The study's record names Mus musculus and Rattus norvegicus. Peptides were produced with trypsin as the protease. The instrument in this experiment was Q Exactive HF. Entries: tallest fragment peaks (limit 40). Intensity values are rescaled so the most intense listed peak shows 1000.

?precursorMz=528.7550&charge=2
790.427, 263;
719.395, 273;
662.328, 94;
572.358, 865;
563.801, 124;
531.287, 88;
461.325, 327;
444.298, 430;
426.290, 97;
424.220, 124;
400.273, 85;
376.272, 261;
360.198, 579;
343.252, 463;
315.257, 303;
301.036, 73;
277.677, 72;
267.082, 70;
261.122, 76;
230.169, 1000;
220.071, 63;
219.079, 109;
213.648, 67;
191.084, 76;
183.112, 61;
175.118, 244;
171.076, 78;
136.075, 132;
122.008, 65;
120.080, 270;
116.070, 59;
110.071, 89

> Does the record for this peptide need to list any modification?
Yes; a TMT 6/10/11-plex tag on the N-terminus, oxidation on M4 and methylthio (MMTS) blocking on C6.

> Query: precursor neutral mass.
That works out to 1055.495 Da: (m/z − 1.00728) × 2.

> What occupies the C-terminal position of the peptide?
V, valine.

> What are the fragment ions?
y2 +C(+45.99)V = 267.08, b1 +(+229.16)-L = 343.25, b2 +T = 444.30, b3 +Q = 572.36, b4 +M(+15.99) = 719.40, b5 +A = 790.43, b2-H2O = 426.29, a1 = 315.26, cleaved tag = 230.17

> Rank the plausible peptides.
(+229.16)-LTQM(+15.99)AC(+45.99)V
Probability: 99%

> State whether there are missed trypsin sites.
It has none.

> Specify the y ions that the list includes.
y2.